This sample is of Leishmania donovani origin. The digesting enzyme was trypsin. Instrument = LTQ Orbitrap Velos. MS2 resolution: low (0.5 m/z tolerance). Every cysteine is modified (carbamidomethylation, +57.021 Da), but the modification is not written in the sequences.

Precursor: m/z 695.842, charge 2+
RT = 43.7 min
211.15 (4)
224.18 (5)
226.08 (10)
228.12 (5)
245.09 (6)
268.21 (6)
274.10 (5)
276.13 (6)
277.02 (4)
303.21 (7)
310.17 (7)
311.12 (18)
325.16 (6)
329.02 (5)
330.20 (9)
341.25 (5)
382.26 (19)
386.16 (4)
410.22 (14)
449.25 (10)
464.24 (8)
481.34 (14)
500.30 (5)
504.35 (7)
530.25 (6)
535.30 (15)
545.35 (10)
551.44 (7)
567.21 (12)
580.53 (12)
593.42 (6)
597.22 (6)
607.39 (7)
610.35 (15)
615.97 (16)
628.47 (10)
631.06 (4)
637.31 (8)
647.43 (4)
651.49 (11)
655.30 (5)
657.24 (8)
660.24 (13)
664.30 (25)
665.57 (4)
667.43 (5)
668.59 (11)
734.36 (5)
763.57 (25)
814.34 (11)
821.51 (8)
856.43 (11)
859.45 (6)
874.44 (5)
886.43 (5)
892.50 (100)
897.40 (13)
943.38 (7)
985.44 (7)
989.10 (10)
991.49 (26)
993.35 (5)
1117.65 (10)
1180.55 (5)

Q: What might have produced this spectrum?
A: EAQAVEVESTEAK
Estimated probability: 0.99

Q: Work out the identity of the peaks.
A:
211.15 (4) [unknown]
224.18 (5) [unknown]
226.08 (10) [unknown]
228.12 (5) [unknown]
245.09 (6) [unknown]
268.21 (6) [unknown]
274.10 (5) [unknown]
276.13 (6) [unknown]
277.02 (4) [unknown]
303.21 (7) [unknown]
310.17 (7) [unknown]
311.12 (18) [b3-H2O+]
325.16 (6) [unknown]
329.02 (5) [unknown]
330.20 (9) [y3-NH3+]
341.25 (5) [unknown]
382.26 (19) [b4-H2O+ or y7++]
386.16 (4) [unknown]
410.22 (14) [unknown]
449.25 (10) [unknown]
464.24 (8) [unknown]
481.34 (14) [b5-H2O+]
500.30 (5) [unknown]
504.35 (7) [unknown]
530.25 (6) [unknown]
535.30 (15) [y5+]
545.35 (10) [unknown]
551.44 (7) [unknown]
567.21 (12) [unknown]
580.53 (12) [unknown]
593.42 (6) [unknown]
597.22 (6) [unknown]
607.39 (7) [unknown]
610.35 (15) [b6-H2O+]
615.97 (16) [unknown]
628.47 (10) [unknown]
631.06 (4) [unknown]
637.31 (8) [unknown]
647.43 (4) [unknown]
651.49 (11) [unknown]
655.30 (5) [unknown]
657.24 (8) [unknown]
660.24 (13) [unknown]
664.30 (25) [y6+]
665.57 (4) [unknown]
667.43 (5) [unknown]
668.59 (11) [unknown]
734.36 (5) [unknown]
763.57 (25) [unknown]
814.34 (11) [unknown]
821.51 (8) [unknown]
856.43 (11) [b8+]
859.45 (6) [unknown]
874.44 (5) [y8-H2O+]
886.43 (5) [unknown]
892.50 (100) [y8+]
897.40 (13) [unknown]
943.38 (7) [b9+]
985.44 (7) [unknown]
989.10 (10) [unknown]
991.49 (26) [y9+]
993.35 (5) [unknown]
1117.65 (10) [unknown]
1180.55 (5) [unknown]

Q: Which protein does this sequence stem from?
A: Amastin surface glycofamily protein (CGC20_21165, A0A504XEB1), residues 263 to 275 (not unique: other genes encoding it, 4).

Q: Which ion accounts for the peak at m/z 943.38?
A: At m/z 943.38 the ion is b9+, which denotes the first 9 residues (EAQAVEVES), charge 1+.

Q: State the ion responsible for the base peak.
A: Ion y8+ is the peak at m/z 892.50: the last 8 residues (EVESTEAK), charge 1+.